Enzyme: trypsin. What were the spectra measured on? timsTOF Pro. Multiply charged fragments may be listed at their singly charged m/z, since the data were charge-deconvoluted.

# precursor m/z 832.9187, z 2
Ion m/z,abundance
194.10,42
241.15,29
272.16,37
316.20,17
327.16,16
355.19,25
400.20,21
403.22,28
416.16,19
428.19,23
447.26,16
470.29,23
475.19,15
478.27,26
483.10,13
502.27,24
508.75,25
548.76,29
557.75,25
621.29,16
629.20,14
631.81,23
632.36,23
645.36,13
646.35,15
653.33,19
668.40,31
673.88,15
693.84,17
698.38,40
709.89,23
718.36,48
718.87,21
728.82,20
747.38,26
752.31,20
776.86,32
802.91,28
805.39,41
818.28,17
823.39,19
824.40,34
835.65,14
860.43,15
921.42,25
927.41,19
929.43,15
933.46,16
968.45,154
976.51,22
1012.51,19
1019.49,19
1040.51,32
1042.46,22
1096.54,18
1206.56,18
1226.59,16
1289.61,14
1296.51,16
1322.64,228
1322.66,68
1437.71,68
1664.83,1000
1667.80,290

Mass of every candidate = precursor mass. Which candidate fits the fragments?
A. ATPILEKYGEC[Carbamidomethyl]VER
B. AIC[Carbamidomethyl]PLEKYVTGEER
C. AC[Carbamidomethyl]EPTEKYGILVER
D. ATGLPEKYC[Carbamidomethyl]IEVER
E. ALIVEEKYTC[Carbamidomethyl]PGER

D
Matches (b and y ions) = 2 for A, 0 for B, 2 for C, 8 for D and 0 for E.

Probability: 0.99
Fragment ions: 403.22 [y3], 631.81 [b11^2], 645.36 [y5], 718.36 [y11^2], 805.39 [y6], 824.40 [prec-NH3^2], 968.45 [y7], 1096.54 [y8], 1322.64 [y10], 1664.83 [prec]